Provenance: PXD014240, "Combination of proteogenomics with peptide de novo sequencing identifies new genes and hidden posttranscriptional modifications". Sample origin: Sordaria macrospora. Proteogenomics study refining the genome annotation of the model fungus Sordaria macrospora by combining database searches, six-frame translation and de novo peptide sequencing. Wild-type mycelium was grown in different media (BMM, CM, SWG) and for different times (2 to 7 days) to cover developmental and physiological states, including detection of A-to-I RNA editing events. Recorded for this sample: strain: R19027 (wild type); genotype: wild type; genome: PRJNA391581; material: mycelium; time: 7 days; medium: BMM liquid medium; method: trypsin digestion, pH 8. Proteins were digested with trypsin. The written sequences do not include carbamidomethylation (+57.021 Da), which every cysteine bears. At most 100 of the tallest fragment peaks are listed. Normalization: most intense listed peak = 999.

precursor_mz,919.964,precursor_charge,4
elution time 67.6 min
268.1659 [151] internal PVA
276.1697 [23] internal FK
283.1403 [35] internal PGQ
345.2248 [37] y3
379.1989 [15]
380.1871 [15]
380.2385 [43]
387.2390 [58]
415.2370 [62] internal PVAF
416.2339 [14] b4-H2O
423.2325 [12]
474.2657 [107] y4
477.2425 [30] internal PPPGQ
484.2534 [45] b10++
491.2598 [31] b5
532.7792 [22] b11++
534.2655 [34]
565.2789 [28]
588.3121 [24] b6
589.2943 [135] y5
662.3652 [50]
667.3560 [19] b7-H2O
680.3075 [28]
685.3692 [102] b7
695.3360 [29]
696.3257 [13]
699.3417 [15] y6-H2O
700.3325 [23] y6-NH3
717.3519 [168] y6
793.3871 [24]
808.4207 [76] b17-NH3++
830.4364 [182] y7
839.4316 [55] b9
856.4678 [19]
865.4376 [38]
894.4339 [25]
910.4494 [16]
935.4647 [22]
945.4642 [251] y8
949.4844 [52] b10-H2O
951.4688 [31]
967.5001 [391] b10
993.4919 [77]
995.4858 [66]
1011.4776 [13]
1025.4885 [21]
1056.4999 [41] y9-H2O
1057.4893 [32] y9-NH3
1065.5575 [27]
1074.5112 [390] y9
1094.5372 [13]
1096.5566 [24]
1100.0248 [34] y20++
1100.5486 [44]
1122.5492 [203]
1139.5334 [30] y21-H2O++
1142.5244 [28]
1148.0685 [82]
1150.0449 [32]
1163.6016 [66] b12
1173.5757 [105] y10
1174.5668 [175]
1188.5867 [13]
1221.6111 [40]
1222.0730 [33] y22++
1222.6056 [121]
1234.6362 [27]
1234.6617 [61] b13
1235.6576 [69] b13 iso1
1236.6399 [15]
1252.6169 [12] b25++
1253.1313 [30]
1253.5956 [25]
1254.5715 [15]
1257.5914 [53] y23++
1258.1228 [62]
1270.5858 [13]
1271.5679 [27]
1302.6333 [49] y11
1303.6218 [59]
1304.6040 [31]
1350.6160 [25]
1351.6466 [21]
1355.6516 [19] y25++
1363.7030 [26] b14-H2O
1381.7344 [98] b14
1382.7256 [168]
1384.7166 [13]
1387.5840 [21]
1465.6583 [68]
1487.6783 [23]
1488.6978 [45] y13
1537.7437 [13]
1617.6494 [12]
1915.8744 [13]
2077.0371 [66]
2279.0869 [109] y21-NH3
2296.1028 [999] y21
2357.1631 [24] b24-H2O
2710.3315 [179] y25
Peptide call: GTFKGPPPGQPVAFPPGKGEELGQ(+0.98)EVEDLQDEVAR
ID confidence: 0.40
Close rivals: GTFKGPPPGQPVAFPPGKGEELGQEVEDLQDEVAR with an M+1 precursor, probability 0.40; none of these, probability 0.20
Either deamidation, or the instrument picked a heavier isotope.